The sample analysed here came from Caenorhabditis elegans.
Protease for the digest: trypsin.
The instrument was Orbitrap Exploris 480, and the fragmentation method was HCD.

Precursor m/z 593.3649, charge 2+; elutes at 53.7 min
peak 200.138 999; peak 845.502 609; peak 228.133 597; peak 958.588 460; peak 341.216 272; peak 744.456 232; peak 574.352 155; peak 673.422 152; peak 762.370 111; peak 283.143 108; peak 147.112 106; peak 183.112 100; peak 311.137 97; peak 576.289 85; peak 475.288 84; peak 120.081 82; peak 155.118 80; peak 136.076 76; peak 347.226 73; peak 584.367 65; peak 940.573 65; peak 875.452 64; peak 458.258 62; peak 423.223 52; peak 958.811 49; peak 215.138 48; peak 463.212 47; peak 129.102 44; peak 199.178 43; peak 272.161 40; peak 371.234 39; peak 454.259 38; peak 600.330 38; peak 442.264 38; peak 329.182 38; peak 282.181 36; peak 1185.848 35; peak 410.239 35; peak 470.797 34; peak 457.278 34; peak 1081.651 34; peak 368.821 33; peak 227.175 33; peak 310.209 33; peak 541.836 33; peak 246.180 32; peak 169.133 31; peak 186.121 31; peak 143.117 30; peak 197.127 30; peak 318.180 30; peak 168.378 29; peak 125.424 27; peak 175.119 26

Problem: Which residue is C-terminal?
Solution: Lysine (K)

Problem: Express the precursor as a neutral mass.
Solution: The value is 1184.715 Da, the product of (m/z − 1.00728) and 2.

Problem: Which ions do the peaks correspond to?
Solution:
y1-18	129.102
y1	147.112
internal LT-18	197.127
internal LL-28	199.178
a2	200.138
internal LT	215.138
internal LL	227.175
b2	228.133
y2	246.180
internal TAV	272.161
internal VQT	329.182
b3	341.216
y3	347.226
b4	442.264
y4-18	457.278
y4-17	458.258
y9-18^2+	470.797
y4	475.288
y5	574.352
y6	673.422
y7	744.456
y8	845.502
y9-18	940.573
y9	958.588

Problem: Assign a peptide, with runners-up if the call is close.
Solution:
1) NLLTAVVQTVK (very strong, 99%)

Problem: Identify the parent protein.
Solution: Alpha-catenin-like protein hmp-1 (hmp-1, P90947), residues 830 to 840.

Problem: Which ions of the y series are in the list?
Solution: y1, y2, y3, y4, y5, y6, y7, y8 and y9.